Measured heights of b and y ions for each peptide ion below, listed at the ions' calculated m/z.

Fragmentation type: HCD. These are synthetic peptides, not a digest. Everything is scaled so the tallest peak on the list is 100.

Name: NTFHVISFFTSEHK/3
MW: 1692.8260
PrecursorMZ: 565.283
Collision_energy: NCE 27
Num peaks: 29
147.113 6 y1
207.111 5 y3^2
216.098 16 b2
284.172 16 y2
301.151 15 y5^2
374.685 28 y6^2
400.208 8 b7^2
413.214 5 y3
448.219 9 y7^2
473.743 5 b8^2
491.735 14 y8^2
500.246 41 y4
547.277 6 b9^2
548.277 8 y9^2
597.801 8 b10^2
599.294 24 b5
601.294 100 y5
666.341 19 y11^2
712.378 15 b6
739.875 24 y12^2
748.362 63 y6
790.399 9 y13^2
799.410 25 b7
895.431 14 y7
946.478 20 b8
982.463 26 y8
1093.547 8 b9
1095.547 14 y9
1194.615 9 y10

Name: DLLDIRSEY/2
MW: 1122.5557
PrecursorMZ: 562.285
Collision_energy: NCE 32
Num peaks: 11
182.081 12 y1
229.118 50 b2
342.202 4 b3
448.230 2 y7^2
457.229 4 b4
554.257 16 y4
667.341 86 y5
726.414 3 b6
782.368 100 y6
895.452 77 y7
942.489 8 b8

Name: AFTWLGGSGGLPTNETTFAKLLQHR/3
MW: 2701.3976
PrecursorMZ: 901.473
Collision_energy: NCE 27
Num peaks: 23
175.119 9 y1
219.113 5 b2
312.178 3 y2
320.160 15 b3
440.236 3 y3
506.240 5 b4
553.320 4 y4
619.324 4 b5
666.405 4 y5
729.397 2 y12^2
828.447 48 y14^2
865.537 3 y7
884.989 3 y15^2
913.500 10 y16^2
942.010 26 y17^2
985.526 11 y18^2
1014.037 20 y19^2
1042.548 100 y20^2
1099.090 37 y21^2
1113.653 3 y9
1192.130 5 y22^2
1242.653 2 y23^2
1655.886 8 y14

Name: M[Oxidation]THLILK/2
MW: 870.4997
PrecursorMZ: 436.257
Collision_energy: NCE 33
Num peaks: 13
147.113 100 y1
249.090 6 b2
260.197 62 y2
312.216 22 y5^2
362.739 7 y6^2
373.281 22 y3
386.149 27 b3
486.365 23 y4
499.233 53 b4
612.317 40 b5
623.424 27 y5
724.472 8 y6
725.401 6 b6